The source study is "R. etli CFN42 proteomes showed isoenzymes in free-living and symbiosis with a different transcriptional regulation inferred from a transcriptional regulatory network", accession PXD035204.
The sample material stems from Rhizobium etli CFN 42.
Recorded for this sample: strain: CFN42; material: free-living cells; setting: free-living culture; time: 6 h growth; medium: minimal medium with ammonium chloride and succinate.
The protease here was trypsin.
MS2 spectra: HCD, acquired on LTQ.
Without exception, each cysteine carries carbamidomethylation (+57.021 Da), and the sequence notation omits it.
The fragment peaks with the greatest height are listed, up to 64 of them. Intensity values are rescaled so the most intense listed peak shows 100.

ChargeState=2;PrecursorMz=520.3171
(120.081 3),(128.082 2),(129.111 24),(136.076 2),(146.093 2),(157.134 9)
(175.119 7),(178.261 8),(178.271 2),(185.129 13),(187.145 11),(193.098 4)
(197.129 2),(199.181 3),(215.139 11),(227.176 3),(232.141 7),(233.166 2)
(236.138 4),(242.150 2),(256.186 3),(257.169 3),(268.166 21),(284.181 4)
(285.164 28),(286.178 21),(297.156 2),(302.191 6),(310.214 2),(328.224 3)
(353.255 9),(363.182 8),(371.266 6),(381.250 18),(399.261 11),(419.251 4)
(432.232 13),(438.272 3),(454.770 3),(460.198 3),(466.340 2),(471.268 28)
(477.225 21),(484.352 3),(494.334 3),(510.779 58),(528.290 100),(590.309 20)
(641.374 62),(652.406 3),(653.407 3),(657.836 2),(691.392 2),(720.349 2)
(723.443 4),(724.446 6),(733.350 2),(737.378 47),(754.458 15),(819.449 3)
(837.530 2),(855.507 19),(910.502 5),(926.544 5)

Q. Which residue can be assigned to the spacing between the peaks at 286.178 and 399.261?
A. The residue matching the gap of 113.083 is leucine or isoleucine (L/I), residue mass 113.084.

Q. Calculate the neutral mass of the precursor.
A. 1038.620 Da, from (m/z − 1.00728) × 2.

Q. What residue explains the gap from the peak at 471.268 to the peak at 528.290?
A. Observed difference: 57.022. Matching residue: glycine (G). Residue mass: 57.021.

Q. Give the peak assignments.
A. a2 at 157.134; y1 at 175.119; b2 at 185.129; internal-TL-CO at 187.145; internal-TL-H2O at 197.129; internal-LI-CO at 199.181; internal-TL at 215.139; internal-LI at 227.176; y2 at 232.141; y5^2 at 236.138; b3-H2O at 268.166; b3 at 286.178; internal-GPAA at 297.156; internal-TLI-H2O at 310.214; internal-TLI at 328.224; a4 at 371.266; b4-H2O at 381.250; b4 at 399.261; y9-H2O^2 at 419.251; y10-H2O^2 at 454.770; y5 at 471.268; b5-H2O at 494.334; y6 at 528.290; y7 at 641.374; y8 at 754.458; y9 at 855.507; y10 at 926.544

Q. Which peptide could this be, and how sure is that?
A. LATLIGPAAGR
Confidence: 99%

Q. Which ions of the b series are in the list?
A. b2, b3 and b4.